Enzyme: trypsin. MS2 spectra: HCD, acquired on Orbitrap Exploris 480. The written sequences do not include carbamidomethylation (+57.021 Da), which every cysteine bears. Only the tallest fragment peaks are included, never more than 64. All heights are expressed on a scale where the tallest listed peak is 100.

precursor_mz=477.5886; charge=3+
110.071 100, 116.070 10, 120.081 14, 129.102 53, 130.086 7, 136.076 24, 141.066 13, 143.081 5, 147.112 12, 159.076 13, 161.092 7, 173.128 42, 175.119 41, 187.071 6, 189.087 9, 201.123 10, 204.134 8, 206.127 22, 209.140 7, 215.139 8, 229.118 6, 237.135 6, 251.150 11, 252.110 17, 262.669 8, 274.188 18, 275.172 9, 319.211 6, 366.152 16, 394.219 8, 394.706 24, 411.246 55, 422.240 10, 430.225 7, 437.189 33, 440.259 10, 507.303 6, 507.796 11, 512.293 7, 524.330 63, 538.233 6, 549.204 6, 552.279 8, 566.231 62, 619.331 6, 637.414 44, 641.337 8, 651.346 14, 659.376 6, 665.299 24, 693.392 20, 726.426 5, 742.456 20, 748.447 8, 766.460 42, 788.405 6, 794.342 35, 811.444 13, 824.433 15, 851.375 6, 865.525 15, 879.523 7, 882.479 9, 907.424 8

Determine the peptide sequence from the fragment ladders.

The neutral mass is 1429.744 Da for the 3+ precursor at m/z 477.5886.

In the y series, reading runs from the C-terminus and begins at water plus a proton (19.018):
y1 175.119: +156.101 = R
y2 274.188: +99.069 = V
y3 411.246: +137.058 = H
y4 524.330: +113.084 = L/I
y5 637.414: +113.084 = L/I
y6 766.460: +129.046 = E
y7 865.525: +99.065 = V
Whole peptide (MH+) minus the last y ion: 565.23 = residues not identified by this step

b ladder, starting at 1.007 for a proton, read from the N-terminus:
b2 252.110: +251.103 = a gap consistent with H + N
b3 366.152: +114.042 = N
b4 437.189: +71.037 = A
b5 566.231: +129.042 = E
b6 665.299: +99.068 = V
b7 794.342: +129.043 = E
b8 907.424: +113.082 = L/I

Sequence with mass gaps: (251.103 Da)NAEVELLHVR. Each L may be isoleucine.

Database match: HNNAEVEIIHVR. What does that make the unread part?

251.103 Da is HN, whose residues add up to 251.102.
The whole peptide comes to 1429.743 Da, against 1429.744 measured.

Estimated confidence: 0.99
Fragment annotation: immonium H 110.071 | y1 175.119 | internal EV-CO 201.123 | y3++ 206.127 | internal HV-CO 209.140 | internal EV 229.118 | internal HV 237.135 | internal IH 251.150 | b2 252.110 | y4++ 262.669 | y2 274.188 | y5++ 319.211 | b3 366.152 | y3-NH3 394.219 | y3 411.246 | b4 437.189 | y4-NH3 507.303 | y4 524.330 | a5 538.233 | b5-NH3 549.204 | b5 566.231 | y5 637.414 | b6 665.299 | y6-H2O 748.447 | y6 766.460 | b7 794.342 | y7 865.525 | b8 907.424